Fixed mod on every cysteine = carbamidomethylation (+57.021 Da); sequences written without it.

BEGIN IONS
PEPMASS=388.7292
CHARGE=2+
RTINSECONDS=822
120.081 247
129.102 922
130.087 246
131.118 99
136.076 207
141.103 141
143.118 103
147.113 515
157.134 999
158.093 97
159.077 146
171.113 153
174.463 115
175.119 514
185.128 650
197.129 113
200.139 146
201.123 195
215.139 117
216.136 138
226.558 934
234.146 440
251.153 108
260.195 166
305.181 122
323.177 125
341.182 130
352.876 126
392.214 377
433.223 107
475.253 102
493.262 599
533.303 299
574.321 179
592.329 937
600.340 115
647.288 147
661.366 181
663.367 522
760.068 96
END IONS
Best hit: LAVTSASK, probability 0.99
Mods: none | Share of listed intensity explained: 63% | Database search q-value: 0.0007 | From protein: SMP-30/Gluconolactonase/LRE-like region domain-containing protein (FOMPIDRAFT_1133117, S8DNY4) | Measured neutral mass: 775.444 Da | Order not fixed by the main ion series: none
Assigned peaks: 157.134: a2+, 592.329: y6+, 129.102: y1-H2O+, 185.128: b2+, 493.262: y5+, 663.367: y7+, 147.113: y1+, 234.146: y2+, 392.214: y4+, 130.087: y1-NH3+, 201.123: internal VT, 574.321: y6-H2O+, 171.113: internal AV, 159.077: internal SA, 216.136: y2-H2O+, 305.181: y3+, 143.118: internal AV-CO, 475.253: y5-H2O+

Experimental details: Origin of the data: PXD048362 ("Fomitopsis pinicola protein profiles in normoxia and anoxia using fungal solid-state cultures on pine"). Sample source (organism): Fomitopsis pinicola. Enzyme used for proteolysis: trypsin. Spectra were acquired on Orbitrap Exploris 480.